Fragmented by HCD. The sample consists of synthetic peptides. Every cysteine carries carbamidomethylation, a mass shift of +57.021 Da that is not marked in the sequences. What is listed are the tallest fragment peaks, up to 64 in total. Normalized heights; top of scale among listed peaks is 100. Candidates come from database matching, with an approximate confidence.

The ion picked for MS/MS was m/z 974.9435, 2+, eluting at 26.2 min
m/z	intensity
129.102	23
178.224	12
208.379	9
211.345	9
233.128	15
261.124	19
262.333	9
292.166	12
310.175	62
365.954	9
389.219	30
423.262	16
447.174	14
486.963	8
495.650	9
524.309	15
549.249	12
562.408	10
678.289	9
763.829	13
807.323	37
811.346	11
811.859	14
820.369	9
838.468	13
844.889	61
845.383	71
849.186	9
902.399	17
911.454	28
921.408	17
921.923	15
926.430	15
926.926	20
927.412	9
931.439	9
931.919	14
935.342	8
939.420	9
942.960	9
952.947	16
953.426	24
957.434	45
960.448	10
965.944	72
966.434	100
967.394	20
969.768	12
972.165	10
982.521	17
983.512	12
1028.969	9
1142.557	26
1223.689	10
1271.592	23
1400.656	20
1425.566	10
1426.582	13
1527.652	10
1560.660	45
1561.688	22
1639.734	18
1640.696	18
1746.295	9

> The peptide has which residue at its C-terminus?
Lysine, i.e. K.

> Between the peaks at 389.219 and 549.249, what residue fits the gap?
Gap of 160.030 observed, consistent with residue mass 160.031 for cysteine (C) with carbamidomethylation.

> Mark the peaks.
[(310.175, "y2 +YK"), (423.262, "y3 +I"), (524.309, "y4 +T"), (838.468, "y7 +SNL"), (982.521, "y9 +GS"), (1142.557, "y10 +C"), (1271.592, "y11 +E"), (1400.656, "y12 +E"), (1560.660, "y13 +C"), (844.889, "y14^2 +K"), (926.430, "y15^2 +Y"), (261.124, "b2 +PY"), (389.219, "b3 +K"), (549.249, "b4 +C"), (678.289, "b5 +E"), (807.323, "b6 +E"), (1425.566, "b12"), (763.829, "b13^2 +T"), (1639.734, "b14 +I"), (820.369, "b14^2"), (129.102, "y1-H2O"), (292.166, "y2-H2O"), (811.346, "b14-H2O^2"), (811.859, "b14-NH3^2"), (233.128, "a2"), (965.944, "precursor-H2O^2"), (966.434, "precursor-NH3^2"), (845.383, "y14^2 iso1"), (926.926, "y15^2 iso1")]

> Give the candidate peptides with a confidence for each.
#1 PYKCEECGSSNLTIYK (confidence 0.99)

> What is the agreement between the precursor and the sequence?
Error in ppm: +0.9 (calculated m/z 974.9426).

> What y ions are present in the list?
y2, y3, y4, y7, y9, y10, y11, y12, y13, y14 and y15.

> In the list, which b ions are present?
b2, b3, b4, b5, b6, b12, b13 and b14.